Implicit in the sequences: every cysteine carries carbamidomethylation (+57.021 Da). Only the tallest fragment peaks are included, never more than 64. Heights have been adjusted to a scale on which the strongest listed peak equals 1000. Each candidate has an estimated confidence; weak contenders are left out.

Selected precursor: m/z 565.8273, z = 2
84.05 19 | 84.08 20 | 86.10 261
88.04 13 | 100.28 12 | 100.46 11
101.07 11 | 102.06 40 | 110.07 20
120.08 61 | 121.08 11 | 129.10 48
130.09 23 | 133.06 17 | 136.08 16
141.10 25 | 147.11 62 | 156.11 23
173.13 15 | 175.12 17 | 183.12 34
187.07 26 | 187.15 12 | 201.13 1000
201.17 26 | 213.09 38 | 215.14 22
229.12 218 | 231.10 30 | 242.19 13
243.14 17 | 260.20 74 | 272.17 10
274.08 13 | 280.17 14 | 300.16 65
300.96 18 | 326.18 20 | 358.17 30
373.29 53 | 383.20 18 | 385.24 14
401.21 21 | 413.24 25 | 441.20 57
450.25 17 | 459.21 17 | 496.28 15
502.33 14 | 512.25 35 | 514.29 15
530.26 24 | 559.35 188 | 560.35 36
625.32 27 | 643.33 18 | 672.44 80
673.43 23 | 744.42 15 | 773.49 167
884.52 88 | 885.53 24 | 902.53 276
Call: DIETIGEILK - almost certain, 99%
Modified residues: none; Molecular formula: C50H87N11O18; Calculated mass: 1129.6231 Da; Precursor mass error: +15.0 ppm; Explained intensity: 79%; Bonds covered: 8 of 9; From protein: Heterogeneous nuclear ribonucleoprotein K (HNRNPK, P61978); Location: 93-102; Protein's organism: Homo sapiens; Cleavage: one end was not made by the enzyme; Residues whose order the peaks leave open: D1-I2
Annotation: 84.05 imm. E-H2O; 84.08 imm. K-NH3; 86.10 imm. L/I; 88.04 a1+; 102.06 imm. E; 129.10 y1-H2O+; 130.09 y1-NH3+; 147.11 y1+; 187.07 int. GE; 201.13 a2+; 229.12 b2+; 242.19 y2-H2O+; 243.14 int. IE; 260.20 y2+; 300.16 int. IGE; 358.17 b3+; 373.29 y3+; 401.21 int. ETIG; 441.20 b4-H2O+; 459.21 b4+; 502.33 y4+; 559.35 y5+; 672.44 y6+; 773.49 y7+; 884.52 y8-H2O+; 902.53 y8+

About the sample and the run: The sample material stems from Homo sapiens. Recorded for this sample: strain: HK-2; material: cells; treatment: sodium oxalate. Protease used: trypsin. Fragmentation: HCD; instrument: Q Exactive.